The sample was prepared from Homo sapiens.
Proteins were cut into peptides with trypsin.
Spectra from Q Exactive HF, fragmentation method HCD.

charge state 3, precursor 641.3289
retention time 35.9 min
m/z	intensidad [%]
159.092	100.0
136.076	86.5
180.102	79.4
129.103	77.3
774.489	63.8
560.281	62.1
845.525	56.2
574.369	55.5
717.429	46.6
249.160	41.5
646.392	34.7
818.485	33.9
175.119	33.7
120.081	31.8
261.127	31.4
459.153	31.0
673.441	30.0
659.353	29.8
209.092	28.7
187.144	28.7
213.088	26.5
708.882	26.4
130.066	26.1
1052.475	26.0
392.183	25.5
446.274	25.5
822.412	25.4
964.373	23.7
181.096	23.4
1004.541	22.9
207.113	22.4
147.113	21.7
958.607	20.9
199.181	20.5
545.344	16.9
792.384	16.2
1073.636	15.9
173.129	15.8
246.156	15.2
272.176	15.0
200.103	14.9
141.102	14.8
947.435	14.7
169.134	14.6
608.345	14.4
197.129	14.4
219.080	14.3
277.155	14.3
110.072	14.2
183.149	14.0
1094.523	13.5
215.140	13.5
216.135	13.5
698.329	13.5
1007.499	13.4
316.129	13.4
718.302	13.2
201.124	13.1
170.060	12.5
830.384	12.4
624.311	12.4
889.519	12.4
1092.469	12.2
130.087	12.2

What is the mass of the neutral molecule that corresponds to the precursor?
Using (m/z − 1.00728) × 3, the mass is 1920.965 Da.

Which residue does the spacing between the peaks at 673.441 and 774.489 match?
Spacing 101.048 -> threonine (T), residue mass 101.048.

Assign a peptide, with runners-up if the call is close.
IM(ox)ASSPDMDLATVSALRK
Reliability: 99%

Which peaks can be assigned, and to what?
129.103	y1-H2O
130.087	y1-NH3
147.113	y1
197.129	b2-CH4SO
261.127	b2
459.153	internal PDMD
574.369	y5
673.441	y6
708.882	y13^2+
718.302	b7
774.489	y7
822.412	y16-H2O^2+
845.525	y8
958.607	y9
964.373	b9
1073.636	y10

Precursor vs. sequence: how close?
We calculate m/z 641.3289, so the error is 0.0 ppm.